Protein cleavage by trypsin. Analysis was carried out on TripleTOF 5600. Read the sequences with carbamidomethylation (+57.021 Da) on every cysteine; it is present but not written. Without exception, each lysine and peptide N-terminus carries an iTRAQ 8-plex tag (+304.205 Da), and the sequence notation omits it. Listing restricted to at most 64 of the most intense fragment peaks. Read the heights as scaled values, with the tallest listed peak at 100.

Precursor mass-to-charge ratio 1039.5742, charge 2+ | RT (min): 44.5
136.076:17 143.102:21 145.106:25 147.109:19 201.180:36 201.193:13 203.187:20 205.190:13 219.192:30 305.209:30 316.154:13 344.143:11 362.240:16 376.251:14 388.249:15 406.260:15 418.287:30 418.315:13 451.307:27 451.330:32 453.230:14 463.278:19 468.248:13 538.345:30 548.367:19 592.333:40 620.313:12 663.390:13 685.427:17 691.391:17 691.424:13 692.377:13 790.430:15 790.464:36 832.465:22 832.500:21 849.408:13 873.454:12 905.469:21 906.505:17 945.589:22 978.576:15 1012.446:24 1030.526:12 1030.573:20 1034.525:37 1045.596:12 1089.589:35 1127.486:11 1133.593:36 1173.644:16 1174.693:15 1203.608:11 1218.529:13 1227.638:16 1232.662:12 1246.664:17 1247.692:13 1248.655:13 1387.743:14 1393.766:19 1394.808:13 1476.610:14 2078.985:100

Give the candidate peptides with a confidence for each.
TGEVVDEVIFFSK
P(correct): 0.99

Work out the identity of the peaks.
cleaved tag = 305.209; int. VDE = 344.143; b1 = 406.260; y1 = 451.307; b2 = 463.278; y2 = 538.345; b3 = 592.333; a4 = 663.390; y3 = 685.427; b4 = 691.391; b5 = 790.464; y4 = 832.500; b6 = 905.469; y5 = 945.589; p-18^2 = 1030.573; b7 = 1034.525; b8 = 1133.593; y7 = 1173.644; b9 = 1246.664; y9 = 1387.743; b10 = 1393.766